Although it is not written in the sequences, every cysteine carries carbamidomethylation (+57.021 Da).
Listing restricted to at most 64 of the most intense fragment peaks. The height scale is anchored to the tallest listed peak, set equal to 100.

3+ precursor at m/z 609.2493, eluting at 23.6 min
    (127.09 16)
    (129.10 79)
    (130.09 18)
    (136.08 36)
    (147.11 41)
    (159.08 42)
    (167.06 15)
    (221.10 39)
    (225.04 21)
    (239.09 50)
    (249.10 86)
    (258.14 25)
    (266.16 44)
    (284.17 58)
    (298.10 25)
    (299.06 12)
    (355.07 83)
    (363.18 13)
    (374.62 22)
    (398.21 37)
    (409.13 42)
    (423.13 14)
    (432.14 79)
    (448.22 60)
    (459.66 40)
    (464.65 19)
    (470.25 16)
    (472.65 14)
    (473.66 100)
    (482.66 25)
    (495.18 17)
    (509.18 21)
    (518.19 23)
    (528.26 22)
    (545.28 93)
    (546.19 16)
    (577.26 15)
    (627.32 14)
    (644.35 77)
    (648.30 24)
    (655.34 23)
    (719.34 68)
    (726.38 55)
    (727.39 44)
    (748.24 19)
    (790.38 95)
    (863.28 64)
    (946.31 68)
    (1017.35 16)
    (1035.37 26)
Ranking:
1. (pyro)-QHCHSDDTAM(ox)VFNHK (confidence 99%)
Chemical formula: C75H108N24O26S2 | Calculated mass: 1824.7308 Da | Precursor mass error: -2.6 ppm | Bonds covered: 12 of 14 | Source protein: Reelin (DPMN_004902, A0A9D4RW06) | Position in protein: 491-505 | Precursor neutral mass: 1824.726 Da
Interpreted peaks:
    (127.09 16) unassigned
    (129.10 79) y1-H2O+
    (130.09 18) y1-NH3+
    (136.08 36) unassigned
    (147.11 41) y1+
    (159.08 42) unassigned
    (167.06 15) unassigned
    (221.10 39) a2+
    (225.04 21) unassigned
    (239.09 50) unassigned
    (249.10 86) b2+
    (258.14 25) unassigned
    (266.16 44) y2-H2O+
    (284.17 58) y2+
    (298.10 25) int(HC)
    (299.06 12) unassigned
    (355.07 83) unassigned
    (363.18 13) unassigned
    (374.62 22) b6++
    (398.21 37) y3+
    (409.13 42) b3+
    (423.13 14) b7-H2O++
    (432.14 79) b7++
    (448.22 60) unassigned
    (459.66 40) unassigned
    (464.65 19) unassigned
    (470.25 16) unassigned
    (472.65 14) unassigned
    (473.66 100) b8-H2O++
    (482.66 25) b8++
    (495.18 17) unassigned
    (509.18 21) b9-H2O++
    (518.19 23) b9++
    (528.26 22) y4-NH3+
    (545.28 93) y4+
    (546.19 16) b4+
    (577.26 15) unassigned
    (627.32 14) y5-NH3+
    (644.35 77) y5+
    (648.30 24) unassigned
    (655.34 23) unassigned
    (719.34 68) unassigned
    (726.38 55) unassigned
    (727.39 44) y6-CH4SO+
    (748.24 19) b6+
    (790.38 95) unassigned
    (863.28 64) b7+
    (946.31 68) b8-H2O+
    (1017.35 16) b9-H2O+
    (1035.37 26) b9+

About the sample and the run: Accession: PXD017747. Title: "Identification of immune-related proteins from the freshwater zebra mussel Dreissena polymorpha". Origin (species): Dreissena polymorpha. Digestion enzyme: trypsin. Recorded on Q Exactive HF.